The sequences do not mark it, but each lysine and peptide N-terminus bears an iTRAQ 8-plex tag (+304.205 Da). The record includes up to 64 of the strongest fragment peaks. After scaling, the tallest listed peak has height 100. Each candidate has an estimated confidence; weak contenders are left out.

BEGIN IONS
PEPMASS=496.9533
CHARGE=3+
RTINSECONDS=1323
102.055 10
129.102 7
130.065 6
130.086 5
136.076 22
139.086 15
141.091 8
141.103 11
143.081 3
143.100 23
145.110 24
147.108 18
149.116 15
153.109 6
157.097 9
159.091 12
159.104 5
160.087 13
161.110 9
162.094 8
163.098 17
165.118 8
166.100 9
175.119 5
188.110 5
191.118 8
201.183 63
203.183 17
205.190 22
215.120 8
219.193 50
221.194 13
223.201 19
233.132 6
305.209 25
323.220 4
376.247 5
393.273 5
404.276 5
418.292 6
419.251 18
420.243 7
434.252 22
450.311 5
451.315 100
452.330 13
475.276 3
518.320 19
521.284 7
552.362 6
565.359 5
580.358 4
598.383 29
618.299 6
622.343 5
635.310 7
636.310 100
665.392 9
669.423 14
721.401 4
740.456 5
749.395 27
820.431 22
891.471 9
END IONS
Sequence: ESDIAAFK, very high
Modified residues: only the fixed ones; Calculated monoisotopic mass: 1487.8445 Da; Precursor error: -4.3 ppm; Measured neutral mass: 1487.838 Da; Order not shown by the fragments: none
Fragment ions: y(1) 451.315, y(2) 598.383, y(3) 669.423, y(4) 740.456, b(1) 434.252, b(2) 521.284, b(3) 636.310, b(4) 749.395, b(5) 820.431, b(6) 891.471, b(3)-H2O 618.299, a(4) 721.401, Imm-E 102.055, intact tag 305.209

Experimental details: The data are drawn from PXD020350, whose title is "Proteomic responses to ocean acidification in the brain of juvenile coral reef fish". Species of origin: Acanthochromis polyacanthus. Sample details: material: whole brain; time: juvenile, 5 weeks old; extract: protein, tryptic peptides, SCX fractionated; mixed channels: control and elevated CO2 (short-term, long-term, inter-generational) for sensitive and tolerant parental phenotypes. Digested with trypsin. Instrument = Q Exactive HF.